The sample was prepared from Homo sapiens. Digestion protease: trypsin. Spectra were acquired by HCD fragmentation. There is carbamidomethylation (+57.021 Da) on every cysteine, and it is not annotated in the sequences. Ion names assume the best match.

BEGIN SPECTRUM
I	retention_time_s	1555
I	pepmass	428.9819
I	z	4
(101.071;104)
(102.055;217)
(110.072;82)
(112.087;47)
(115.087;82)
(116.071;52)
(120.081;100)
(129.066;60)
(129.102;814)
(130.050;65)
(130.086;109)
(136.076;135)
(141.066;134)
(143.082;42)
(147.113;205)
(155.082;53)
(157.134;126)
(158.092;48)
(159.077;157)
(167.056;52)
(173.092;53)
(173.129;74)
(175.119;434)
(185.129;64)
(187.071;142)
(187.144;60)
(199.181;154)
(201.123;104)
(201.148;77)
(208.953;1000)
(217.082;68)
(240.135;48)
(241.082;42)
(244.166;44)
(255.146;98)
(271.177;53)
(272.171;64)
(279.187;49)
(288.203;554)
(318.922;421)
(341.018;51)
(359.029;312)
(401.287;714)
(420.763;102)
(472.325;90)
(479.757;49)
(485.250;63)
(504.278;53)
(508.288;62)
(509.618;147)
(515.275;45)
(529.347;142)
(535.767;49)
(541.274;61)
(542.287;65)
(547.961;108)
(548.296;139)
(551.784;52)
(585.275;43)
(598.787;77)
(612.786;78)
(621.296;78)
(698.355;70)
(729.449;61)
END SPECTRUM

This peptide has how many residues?
It has 15 residues.

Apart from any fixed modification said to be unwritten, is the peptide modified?
Nope.

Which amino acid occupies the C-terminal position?
R = arginine.

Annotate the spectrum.
y1 +R (175.119); y2 +I (288.203); y3 +L (401.287); y3²⁺ (201.148); y4 +A (472.325); y5 +G (529.347); y13³⁺ (509.618); y14³⁺ +D (547.961); b2 +AD (187.071); b5 +NQR (585.275); b6 +L (698.355); b9²⁺ +KDE (535.767); b11²⁺ +NG (621.296); y1-NH3 (158.092); y2-NH3 (271.177); b11-NH3²⁺ (612.786); a2 (159.077); imm Q (101.071); imm E (102.055); imm R-NH3 (112.087); y14³⁺ isotope (548.296)

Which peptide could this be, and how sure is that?
ADNQRLKDENGALIR
Certainty: secure, 99%

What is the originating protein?
Protein phosphatase 1 regulatory subunit 12A (PPP1R12A, O14974), residues 1009 to 1023.

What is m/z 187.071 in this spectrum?
Ion b2 is the peak at m/z 187.071: the first 2 residues (AD), charge 1+.

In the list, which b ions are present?
b2, b5, b6, b9 and b11.